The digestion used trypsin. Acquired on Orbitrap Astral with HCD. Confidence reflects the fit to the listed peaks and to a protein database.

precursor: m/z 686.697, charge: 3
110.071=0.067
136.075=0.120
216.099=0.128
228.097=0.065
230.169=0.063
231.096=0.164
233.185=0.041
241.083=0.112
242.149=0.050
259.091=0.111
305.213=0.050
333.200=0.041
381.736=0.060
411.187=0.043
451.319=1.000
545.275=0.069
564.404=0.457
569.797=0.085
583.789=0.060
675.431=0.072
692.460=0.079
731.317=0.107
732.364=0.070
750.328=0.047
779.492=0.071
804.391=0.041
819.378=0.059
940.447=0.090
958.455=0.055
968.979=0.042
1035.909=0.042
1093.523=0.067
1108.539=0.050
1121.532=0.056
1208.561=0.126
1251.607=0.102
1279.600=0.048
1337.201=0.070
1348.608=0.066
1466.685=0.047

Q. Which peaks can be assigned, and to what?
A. 451.319: y1 +K(tmtpro), 564.404: y2 +L, 692.460: y3 +Q, 779.492: y4 +S, 259.091: b2 +EE, 732.364: b6, 958.455: b8 +PE, 1121.532: b9 +Y, 1208.561: b10 +S, 1279.600: b11 +A, 804.391: b14++ +SQL, 675.431: y3-NH3, 381.736: y4-NH3++, 241.083: b2-H2O, 411.187: b4-H2O, 940.447: b8-H2O, 1348.608: b12-H2O, 231.096: a2, 1093.523: a9, 216.099: int. SQ, 242.149: int. QL, 136.075: imm Y, 305.213: intact tag

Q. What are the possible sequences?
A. EELGFRPEYSASQLK(tmtpro)
Reliability: 99%

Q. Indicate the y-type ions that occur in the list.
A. y1, y2, y3 and y4.

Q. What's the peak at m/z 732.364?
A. The ion b6 accounts for m/z 732.364: the first 6 residues (EELGFR), charge 1+.

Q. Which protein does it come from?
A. Poly [ADP-ribose] polymerase 1 (PARP1, P09874), residues 168 to 182.